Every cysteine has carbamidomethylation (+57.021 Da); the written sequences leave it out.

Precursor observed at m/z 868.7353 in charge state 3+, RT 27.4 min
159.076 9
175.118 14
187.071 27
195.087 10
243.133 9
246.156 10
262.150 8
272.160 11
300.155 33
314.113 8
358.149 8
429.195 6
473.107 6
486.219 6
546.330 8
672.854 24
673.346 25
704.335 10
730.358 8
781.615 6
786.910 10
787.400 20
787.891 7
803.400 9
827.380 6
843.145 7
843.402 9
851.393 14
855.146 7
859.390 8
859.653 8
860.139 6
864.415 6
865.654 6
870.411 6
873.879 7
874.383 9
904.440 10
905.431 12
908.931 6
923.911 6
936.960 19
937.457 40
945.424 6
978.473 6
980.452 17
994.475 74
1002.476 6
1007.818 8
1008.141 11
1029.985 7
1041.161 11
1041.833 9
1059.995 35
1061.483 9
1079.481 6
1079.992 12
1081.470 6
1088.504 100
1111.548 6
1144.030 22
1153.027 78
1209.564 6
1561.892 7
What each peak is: 175.118: y1, 262.150: y2, 704.335: y6, 803.400: y7, 904.440: y8, 672.854: y12^2, 786.910: y14^2, 936.960: y17^2, 994.475: y18^2, 1059.995: y19^2, 1088.504: y20^2, 1153.027: y21^2, 1209.564: y22^2, 187.071: b2, 300.155: b3, 429.195: b4, 486.219: b5, 1079.992: y20-NH3^2, 1144.030: y21-H2O^2, 159.076: a2, 272.160: a3, 243.133: int. IE, 937.457: y17^2 M+1
Match: DAIEGMN[+0.9840]GQDLDGRNITVNEAQSR
Confidence in the match: 65%
Other contenders: DAIEGMNGQDLDGRN[+0.9840]ITVNEAQSR, probability 15%; DAIEGMNGQ[+0.9840]DLDGRNITVNEAQSR, probability 15%
Too few site-determining ions to place the modification firmly.
Neutral mass: 2603.184 Da

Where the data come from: Organism of origin: Nicotiana benthamiana. Conditions of this sample: material: leaf; treatment: vehicle (DMSO). Digestion was done with trypsin. The spectra come from Q Exactive, and fragmentation was by HCD.